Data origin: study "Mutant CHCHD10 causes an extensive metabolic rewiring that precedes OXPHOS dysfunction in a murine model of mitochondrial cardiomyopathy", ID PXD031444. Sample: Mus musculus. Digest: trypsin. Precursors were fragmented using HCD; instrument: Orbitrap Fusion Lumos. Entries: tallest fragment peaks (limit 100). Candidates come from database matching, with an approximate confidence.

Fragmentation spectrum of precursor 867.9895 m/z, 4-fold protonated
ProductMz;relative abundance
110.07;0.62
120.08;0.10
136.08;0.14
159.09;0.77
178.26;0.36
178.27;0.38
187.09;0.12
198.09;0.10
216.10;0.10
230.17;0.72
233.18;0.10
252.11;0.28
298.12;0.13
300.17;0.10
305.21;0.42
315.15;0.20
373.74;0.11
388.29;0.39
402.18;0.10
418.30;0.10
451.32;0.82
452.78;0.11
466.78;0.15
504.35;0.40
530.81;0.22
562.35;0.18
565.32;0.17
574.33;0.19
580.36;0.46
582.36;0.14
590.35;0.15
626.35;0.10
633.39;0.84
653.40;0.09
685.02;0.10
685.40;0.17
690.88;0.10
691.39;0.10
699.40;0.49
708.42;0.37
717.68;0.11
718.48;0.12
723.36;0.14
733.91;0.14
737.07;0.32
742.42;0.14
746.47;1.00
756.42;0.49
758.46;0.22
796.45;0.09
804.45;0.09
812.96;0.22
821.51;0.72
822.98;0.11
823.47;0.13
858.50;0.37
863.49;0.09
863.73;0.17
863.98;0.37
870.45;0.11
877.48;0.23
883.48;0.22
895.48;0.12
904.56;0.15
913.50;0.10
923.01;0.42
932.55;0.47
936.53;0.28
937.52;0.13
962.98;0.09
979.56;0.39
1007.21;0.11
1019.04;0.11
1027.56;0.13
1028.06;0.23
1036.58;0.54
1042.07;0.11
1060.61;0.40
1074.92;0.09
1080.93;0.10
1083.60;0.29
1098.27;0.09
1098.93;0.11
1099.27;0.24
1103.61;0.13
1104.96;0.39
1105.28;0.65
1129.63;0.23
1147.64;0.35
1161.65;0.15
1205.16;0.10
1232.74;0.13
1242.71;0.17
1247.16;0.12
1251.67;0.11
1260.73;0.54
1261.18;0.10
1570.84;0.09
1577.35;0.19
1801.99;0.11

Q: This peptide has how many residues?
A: Number of residues: 21.

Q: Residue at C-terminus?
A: Lysine, K.

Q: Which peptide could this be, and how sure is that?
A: AK(+304.21)ELWQSIHNLEAEK(+304.21)FDLQEK(+304.21), 98%

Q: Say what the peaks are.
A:
110.07,immonium H
120.08,immonium F
159.09,immonium W
198.09,internal-QS-H2O
216.10,internal-QS
252.11,internal-HN
300.17,internal-LW
305.21,tag ion
315.15,internal-WQ
373.74,b4++
402.18,internal-WQS
451.32,y1
466.78,b5++
504.35,b2
530.81,b6++
562.35,y2-H2O
565.32,b7-H2O++
574.33,b7++
580.36,y2
633.39,b3
690.88,b9-NH3++
691.39,y12+++
699.40,b9++
708.42,y3
718.48,a4
737.07,y13+++
746.47,b4
756.42,b10++
758.46,y7++
804.45,b11-NH3++
812.96,b11++
821.51,y4
822.98,y8++
823.47,y8++ isotope
858.50,y9++
863.49,prec-H2O++++
863.73,prec-NH3++++
863.98,prec-NH3++++ isotope
877.48,b12++
883.48,b17+++
904.56,a5
923.01,y10++
932.55,b5
936.53,y5
979.56,y11++
1028.06,y12-NH3++
1036.58,y12++
1060.61,b6
1083.60,y6
1129.63,b7-H2O
1147.64,b7
1161.65,y14++
1205.16,y15++
1232.74,a8
1242.71,b8-H2O
1260.73,b8

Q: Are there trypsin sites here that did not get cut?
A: 2 skipped, after K2 and K15.

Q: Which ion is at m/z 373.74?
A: The identity of the m/z 373.74 peak is b4++: the first 4 residues (AKEL), charge 2+.

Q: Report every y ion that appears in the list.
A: y1, y2, y3, y4, y5, y6, y7, y8, y9, y10, y11, y12, y13, y14 and y15.

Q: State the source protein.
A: Troponin T, cardiac muscle (Tnnt2, P50752), residues 246 to 266.